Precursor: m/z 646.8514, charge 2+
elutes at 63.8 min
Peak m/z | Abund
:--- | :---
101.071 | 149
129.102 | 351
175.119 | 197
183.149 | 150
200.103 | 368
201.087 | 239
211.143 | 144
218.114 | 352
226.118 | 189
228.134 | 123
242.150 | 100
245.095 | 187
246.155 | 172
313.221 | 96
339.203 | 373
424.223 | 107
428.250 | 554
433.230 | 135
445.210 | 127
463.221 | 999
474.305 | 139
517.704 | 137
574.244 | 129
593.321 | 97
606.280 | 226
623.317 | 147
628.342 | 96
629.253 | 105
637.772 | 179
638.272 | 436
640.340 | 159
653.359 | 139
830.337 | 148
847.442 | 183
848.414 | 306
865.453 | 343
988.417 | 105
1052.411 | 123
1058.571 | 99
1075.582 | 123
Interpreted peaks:
m/z 218.114: y2
m/z 428.250: y4
m/z 653.359: y6
m/z 200.103: b2
m/z 640.340: b6
m/z 865.453: b8
m/z 433.230: b8^2
m/z 1075.582: b10
m/z 201.087: y2-NH3
m/z 623.317: b6-NH3
m/z 847.442: b8-H2O
m/z 424.223: b8-H2O^2
m/z 1058.571: b10-NH3
m/z 593.321: b11-H2O^2
m/z 101.071: a1
m/z 183.149: int PL-CO
m/z 211.143: int PL
m/z 226.118: int QP
m/z 242.150: int LQ
m/z 339.203: int QPL
First choice: QAKPSQPQPLQA, strong, 90%
Modified residues: none
Theoretical neutral mass: 1291.6884 Da
Error: -0.2 ppm
Share of listed intensity explained: 49%
Bonds covered: 4 of 11
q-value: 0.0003
Precursor neutral mass: 1291.688 Da
Residues the ladder does not order: Q1-A2, K3-Q6, P7-Q8, P9-L10, Q11-A12

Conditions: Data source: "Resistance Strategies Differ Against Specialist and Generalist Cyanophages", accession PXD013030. The sample: organism: Synechococcus; treatment: uninfected. The digestion used trypsin. Instrument: Q Exactive; fragmentation: HCD.